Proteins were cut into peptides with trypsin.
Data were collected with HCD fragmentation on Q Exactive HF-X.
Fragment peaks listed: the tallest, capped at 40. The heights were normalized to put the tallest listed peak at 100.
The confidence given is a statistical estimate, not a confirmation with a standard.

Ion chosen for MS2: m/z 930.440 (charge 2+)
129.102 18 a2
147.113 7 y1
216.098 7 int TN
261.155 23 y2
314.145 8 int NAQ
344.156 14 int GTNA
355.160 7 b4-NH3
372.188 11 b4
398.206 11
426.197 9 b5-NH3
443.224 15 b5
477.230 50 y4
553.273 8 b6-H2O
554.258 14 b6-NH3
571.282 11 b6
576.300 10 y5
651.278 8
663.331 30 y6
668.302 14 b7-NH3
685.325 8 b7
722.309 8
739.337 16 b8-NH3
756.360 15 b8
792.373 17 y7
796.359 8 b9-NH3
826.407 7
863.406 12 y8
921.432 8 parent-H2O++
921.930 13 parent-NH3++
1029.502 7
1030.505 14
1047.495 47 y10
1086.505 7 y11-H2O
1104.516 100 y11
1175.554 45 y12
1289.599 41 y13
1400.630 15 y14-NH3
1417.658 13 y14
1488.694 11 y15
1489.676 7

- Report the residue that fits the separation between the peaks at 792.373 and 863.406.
  Observed difference: 71.033. Matching residue: alanine (A). Residue mass: 71.037.

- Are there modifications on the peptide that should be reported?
  Nope.

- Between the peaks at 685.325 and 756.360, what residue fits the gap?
  The residue mass of alanine (A) is 71.037, which matches the gap of 71.035.

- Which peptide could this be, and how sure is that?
  VGTNAQNAGPSAESVSENK
P(correct): 99%